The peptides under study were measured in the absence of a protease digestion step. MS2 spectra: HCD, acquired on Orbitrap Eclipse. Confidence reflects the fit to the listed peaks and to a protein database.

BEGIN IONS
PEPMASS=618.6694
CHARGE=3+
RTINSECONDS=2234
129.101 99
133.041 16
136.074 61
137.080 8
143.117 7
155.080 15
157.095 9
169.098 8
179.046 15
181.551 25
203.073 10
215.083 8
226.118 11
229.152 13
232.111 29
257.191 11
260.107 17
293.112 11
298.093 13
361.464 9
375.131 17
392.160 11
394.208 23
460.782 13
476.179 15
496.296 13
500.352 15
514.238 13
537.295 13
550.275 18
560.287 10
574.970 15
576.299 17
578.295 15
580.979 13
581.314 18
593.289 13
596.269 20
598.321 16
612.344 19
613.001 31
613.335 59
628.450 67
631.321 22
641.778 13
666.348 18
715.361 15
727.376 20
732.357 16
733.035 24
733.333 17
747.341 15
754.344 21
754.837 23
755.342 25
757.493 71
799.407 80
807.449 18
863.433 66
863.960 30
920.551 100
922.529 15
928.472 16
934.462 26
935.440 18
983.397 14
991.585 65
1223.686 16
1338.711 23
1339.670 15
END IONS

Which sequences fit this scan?
- KKC[Carbamidomethyl]VDTMAYEKRVLI, confident

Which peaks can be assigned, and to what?
500.352 -> y4, 628.450 -> y5 +K, 757.493 -> y6 +E, 920.551 -> y7 +Y, 460.782 -> y7++, 991.585 -> y8 +A, 496.296 -> y8++, 1223.686 -> y10 +TM, 612.344 -> y10++, 1338.711 -> y11 +D, 799.407 -> y13++ +C[Carbamidomethyl]V, 129.101 -> b2++ +KK, 631.321 -> b5 +C[Carbamidomethyl]VD, 732.357 -> b6 +T, 934.462 -> b8 +MA, 613.001 -> prec-NH3+++, 232.111 -> int(C[Carbamidomethyl]V-CO), 260.107 -> int(C[Carbamidomethyl]V), 293.112 -> int(YE), 375.131 -> int(C[Carbamidomethyl]VD), 476.179 -> int(C[Carbamidomethyl]VDT), 133.041 -> imm C(cam), 136.074 -> imm Y, 613.335 -> prec-NH3+++ isotope

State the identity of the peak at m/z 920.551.
m/z 920.551 is labelled y7, which refers to the last 7 residues (YEKRVLI), charge 1+.